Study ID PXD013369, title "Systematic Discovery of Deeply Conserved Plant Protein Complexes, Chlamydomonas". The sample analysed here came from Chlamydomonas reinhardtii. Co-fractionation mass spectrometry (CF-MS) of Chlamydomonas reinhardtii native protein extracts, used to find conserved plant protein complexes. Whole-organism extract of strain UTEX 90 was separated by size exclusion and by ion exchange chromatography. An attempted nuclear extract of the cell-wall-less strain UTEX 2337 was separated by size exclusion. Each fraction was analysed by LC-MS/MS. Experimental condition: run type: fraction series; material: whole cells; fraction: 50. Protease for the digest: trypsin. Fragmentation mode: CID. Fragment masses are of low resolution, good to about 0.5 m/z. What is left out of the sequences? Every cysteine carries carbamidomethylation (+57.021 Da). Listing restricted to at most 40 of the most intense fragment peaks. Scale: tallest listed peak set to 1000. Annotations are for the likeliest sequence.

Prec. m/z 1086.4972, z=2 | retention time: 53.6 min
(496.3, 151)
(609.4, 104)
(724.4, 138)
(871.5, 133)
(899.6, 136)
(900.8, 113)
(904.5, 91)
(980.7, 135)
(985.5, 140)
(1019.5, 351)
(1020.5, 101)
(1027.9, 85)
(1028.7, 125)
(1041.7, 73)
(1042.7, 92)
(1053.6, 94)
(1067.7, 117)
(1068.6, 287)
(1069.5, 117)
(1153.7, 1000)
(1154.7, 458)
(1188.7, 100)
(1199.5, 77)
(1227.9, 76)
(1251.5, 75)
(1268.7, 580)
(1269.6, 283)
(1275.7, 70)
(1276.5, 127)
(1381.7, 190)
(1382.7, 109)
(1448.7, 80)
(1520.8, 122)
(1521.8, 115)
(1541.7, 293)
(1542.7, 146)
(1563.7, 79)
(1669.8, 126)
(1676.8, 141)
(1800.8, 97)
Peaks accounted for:
496.3 → y4+
609.4 → y5+ +I
724.4 → y6+ +D
871.5 → y7+ +F
985.5 → y8+ +N
1153.7 → y10+ +PA
1268.7 → y11+ +D
1381.7 → y12+ +I
1541.7 → y13+ +C
1669.8 → y14+ +Q
1800.8 → y15+ +M
904.5 → b8+
1019.5 → b9+ +D
1448.7 → b13+
1563.7 → b14+ +D
1676.8 → b15+ +I
1251.5 → y11-NH3+
1020.5 → b9+ iso1
1154.7 → y10+ iso1
1269.6 → y11+ iso1
1382.7 → y12+ iso1
1542.7 → y13+ iso1
ID: GQSVMQCIDPANFDIYTGR [99%]
Precursor error: +1.0 ppm
Bond coverage: 11 of 18
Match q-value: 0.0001
Protein: Uncharacterized protein (CHLRE_07g321400v5, A0A2K3DJ22)
Protein positions: 1241-1259
Precursor neutral mass: 2170.980 Da
Order not fixed by the main ion series: G1-V4, P10-A11, Y16-R19